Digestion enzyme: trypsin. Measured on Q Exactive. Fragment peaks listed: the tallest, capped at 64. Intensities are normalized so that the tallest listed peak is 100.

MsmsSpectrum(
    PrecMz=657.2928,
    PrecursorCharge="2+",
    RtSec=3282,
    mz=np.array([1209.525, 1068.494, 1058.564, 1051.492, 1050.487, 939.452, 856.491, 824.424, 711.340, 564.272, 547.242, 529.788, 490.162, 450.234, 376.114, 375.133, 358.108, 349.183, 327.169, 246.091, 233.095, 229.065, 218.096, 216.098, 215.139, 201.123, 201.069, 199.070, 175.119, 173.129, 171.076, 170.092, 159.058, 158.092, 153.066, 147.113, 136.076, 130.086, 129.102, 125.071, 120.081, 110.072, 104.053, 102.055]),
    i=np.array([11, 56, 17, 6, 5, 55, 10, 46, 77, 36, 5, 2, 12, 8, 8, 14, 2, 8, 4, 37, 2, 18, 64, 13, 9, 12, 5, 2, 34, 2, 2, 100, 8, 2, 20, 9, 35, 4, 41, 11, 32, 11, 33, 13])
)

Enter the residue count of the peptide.
Peptide length = 11 residues.

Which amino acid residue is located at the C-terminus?
Arginine, i.e. R.

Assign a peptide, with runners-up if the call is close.
- NMEDIFNTSSR: 99%

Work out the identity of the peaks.
102.06 (Imm-E), 104.05 (Imm-M), 120.08 (Imm-F), 158.09 (y(1)-NH3), 175.12 (y(1)), 216.10 (internal NT), 218.10 (a(2)), 229.07 (b(2)-NH3), 246.09 (b(2)), 349.18 (y(3)), 358.11 (b(3)-NH3), 375.13 (b(3)), 376.11 (internal MED), 450.23 (y(4)), 490.16 (b(4)), 547.24 (y(5)-NH3), 564.27 (y(5)), 711.34 (y(6)), 824.42 (y(7)), 939.45 (y(8)), 1050.49 (y(9)-H2O), 1051.49 (y(9)-H2O isotope), 1068.49 (y(9))

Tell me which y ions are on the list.
y1, y3, y4, y5, y6, y7, y8 and y9.